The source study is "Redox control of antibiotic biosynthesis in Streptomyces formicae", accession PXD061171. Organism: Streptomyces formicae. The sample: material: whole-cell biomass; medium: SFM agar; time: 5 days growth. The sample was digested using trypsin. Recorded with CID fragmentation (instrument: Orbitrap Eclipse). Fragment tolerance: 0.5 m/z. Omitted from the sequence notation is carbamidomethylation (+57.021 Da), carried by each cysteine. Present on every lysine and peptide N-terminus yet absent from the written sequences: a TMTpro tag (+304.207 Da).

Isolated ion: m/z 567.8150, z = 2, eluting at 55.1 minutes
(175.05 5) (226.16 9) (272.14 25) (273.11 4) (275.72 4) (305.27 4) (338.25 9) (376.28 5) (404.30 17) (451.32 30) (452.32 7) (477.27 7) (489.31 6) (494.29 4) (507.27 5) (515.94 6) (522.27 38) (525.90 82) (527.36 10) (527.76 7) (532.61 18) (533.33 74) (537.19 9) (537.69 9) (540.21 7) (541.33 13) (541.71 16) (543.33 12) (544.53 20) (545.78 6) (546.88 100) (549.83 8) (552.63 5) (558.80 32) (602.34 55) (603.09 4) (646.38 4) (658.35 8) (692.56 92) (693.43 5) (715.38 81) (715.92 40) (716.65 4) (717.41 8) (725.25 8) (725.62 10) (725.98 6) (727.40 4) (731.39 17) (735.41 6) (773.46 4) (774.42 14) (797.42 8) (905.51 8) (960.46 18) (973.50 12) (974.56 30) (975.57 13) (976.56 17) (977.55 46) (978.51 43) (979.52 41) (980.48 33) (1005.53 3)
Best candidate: VEPSGWR, 90%
Elemental formula: C45[13C]7H80N12[15N]2O14 | Calculated mass: 1133.6154 Da | Mass error: +0.0 ppm | Explained intensity: 19% | Neutral mass: 1133.615 Da | Order taken from the database: P3-S4
Fragment ions: 175.05: y1, 602.34: y5, 731.39: y6, 404.30: b1, 533.33: b2, 717.41: b4, 774.42: b5, 960.46: b6, 376.28: a1, 558.80: prec-H2O++